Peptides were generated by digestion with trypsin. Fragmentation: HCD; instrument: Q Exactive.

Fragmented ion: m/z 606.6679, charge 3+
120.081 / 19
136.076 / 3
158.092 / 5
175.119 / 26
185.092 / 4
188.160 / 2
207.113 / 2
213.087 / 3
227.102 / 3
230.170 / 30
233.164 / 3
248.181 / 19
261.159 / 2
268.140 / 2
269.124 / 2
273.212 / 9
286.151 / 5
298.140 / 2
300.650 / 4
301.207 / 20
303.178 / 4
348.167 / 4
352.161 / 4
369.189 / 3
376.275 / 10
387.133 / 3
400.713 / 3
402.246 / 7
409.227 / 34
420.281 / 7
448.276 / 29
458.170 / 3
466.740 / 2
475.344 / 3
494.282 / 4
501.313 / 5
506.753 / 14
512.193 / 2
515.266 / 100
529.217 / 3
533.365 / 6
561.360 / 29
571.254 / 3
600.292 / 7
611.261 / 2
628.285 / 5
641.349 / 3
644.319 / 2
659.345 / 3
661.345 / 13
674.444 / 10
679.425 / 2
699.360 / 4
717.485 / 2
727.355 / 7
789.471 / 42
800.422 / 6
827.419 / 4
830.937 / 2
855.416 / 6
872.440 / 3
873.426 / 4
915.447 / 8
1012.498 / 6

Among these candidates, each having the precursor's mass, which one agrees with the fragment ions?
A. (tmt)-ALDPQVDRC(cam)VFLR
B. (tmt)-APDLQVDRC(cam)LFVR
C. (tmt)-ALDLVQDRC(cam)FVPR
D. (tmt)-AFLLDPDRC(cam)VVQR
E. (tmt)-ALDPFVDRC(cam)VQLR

Result: D, (tmt)-AFLLDPDRC(cam)VVQR. A count of matched b and y ions gives 2 for A, 3 for B, 2 for C, 14 for D and 2 for E.

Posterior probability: 0.99
Annotated peaks: {"imm. F": 120.081, "y1-NH3": 158.092, "y1": 175.119, "DP-CO internal": 185.092, "DP internal": 213.087, "cleaved tag": 230.170, "FL-CO internal": 233.164, "FL internal": 261.159, "a1": 273.212, "y2-NH3": 286.151, "b1": 301.207, "y2": 303.178, "PDR internal": 369.189, "y6-NH3^2": 400.713, "y3": 402.246, "y6^2": 409.227, "a2": 420.281, "b2": 448.276, "y7^2": 466.740, "y4": 501.313, "y8-NH3^2": 506.753, "y8^2": 515.266, "PDRC(cam) internal": 529.217, "a3": 533.365, "b3": 561.360, "PDRC(cam)V internal": 628.285, "y5-NH3": 644.319, "b9^2": 659.345, "y5": 661.345, "b4": 674.444, "PDRC(cam)VV internal": 727.355, "b5": 789.471, "y6-NH3": 800.422, "y7-NH3": 915.447, "y8-NH3": 1012.498}